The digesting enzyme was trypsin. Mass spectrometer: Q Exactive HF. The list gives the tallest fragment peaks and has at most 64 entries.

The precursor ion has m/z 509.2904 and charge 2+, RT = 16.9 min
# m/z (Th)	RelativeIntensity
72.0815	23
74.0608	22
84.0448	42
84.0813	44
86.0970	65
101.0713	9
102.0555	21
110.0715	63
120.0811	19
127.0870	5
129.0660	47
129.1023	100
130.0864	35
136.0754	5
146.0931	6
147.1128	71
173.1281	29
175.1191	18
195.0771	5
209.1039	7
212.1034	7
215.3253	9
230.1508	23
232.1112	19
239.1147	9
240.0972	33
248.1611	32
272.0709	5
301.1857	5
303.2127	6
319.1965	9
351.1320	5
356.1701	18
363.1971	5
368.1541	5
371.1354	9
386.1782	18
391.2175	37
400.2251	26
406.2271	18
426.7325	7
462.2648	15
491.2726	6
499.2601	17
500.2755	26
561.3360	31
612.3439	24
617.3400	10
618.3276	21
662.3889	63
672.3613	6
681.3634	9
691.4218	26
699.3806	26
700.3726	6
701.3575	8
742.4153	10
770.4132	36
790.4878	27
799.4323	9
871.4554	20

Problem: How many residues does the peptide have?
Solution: 9 residues.

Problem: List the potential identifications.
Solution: RNDLISATK
Probability: 0.99

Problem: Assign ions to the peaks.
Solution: immonium T 74.06, immonium K-NH3 84.08, immonium L/I 86.10, y1-H2O+ 129.10, y1-NH3+ 130.09, y1+ 147.11, y2-H2O+ 230.15, y2+ 248.16, y3-H2O+ 301.19, y3+ 319.20, b3+ 386.18, y4+ 406.23, b4+ 499.26, precursor-H2O++ 500.28, b5+ 612.34, b6-H2O+ 681.36, b6+ 699.38, a7+ 742.42, b7+ 770.41, b8+ 871.46

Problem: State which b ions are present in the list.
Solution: b3, b4, b5, b6, b7 and b8.